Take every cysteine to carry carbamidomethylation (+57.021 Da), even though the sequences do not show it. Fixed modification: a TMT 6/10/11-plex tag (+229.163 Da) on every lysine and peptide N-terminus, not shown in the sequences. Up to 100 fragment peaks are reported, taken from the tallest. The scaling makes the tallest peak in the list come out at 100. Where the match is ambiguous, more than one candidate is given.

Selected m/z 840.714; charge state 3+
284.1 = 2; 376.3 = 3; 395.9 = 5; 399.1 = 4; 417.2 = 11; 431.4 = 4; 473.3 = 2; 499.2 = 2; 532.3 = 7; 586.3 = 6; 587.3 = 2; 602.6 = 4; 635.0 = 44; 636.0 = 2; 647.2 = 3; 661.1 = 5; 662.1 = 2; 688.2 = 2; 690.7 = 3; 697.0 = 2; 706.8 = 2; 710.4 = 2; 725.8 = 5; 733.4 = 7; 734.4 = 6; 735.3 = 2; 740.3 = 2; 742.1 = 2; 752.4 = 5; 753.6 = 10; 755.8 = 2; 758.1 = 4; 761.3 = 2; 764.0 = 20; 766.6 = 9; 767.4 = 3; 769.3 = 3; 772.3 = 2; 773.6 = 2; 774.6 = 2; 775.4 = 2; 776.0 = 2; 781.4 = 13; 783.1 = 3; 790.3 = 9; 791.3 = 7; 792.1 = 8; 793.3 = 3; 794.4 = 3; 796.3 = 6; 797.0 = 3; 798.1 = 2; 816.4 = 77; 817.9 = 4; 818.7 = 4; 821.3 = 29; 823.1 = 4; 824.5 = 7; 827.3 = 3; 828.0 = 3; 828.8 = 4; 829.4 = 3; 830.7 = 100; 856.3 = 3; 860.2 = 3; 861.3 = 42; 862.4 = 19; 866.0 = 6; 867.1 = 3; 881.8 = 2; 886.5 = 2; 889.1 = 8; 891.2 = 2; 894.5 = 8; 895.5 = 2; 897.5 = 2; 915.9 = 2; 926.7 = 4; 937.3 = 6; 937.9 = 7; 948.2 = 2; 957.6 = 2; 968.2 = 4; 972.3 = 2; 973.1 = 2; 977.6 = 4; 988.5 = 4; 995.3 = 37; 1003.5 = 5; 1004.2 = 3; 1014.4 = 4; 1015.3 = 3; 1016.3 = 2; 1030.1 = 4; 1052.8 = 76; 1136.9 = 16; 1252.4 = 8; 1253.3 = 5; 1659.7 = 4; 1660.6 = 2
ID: GDLAFGAPGPRPPS[+79.9663]PFDDPADD [very strong]
Theoretical neutral mass: 2519.1209 Da
Bond coverage: 11 of 21
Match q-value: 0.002
Protein match: Mediator of RNA polymerase II transcription subunit 12 (MED12, Q93074)
Protein positions: 622-643
Organism: Homo sapiens
Measured neutral mass: 2519.120 Da
Fragment annotation:
y4 417.2
y5 +D 532.3
y6 +D 647.2
y8 +PF 891.2
y11 +PPS[+79.9663] 1252.4
y13^2 +PR 753.6
y15 +PG 1659.7
y15^2 830.7
y16^2 +A 866.0
y17^2 +G 894.5
b4 586.3
b5 +F 733.4
b6 +G 790.3
b7 +A 861.3
b11^2 635.0
b17^2 995.3
b18^2 +D 1052.8
b20^2 +PA 1136.9
y4-H2O 399.1
y15-H3PO4^2 781.4
y15-H2O^2 821.3
b14-H3PO4^2 766.6
b4 M+1 587.3
b7 M+1 862.4
y11 M+1 1253.3
y15 M+1 1660.6

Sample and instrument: Sampled organism(s): Homo sapiens. Experimental condition: strain: HEK293T; material: cells; extract: phosphopeptide enrichment (Fe-NTA); fraction: 5. Digestion: trypsin. MS2 spectra: CID, acquired on Orbitrap Fusion Lumos. Fragment m/z values are accurate only to about 0.5.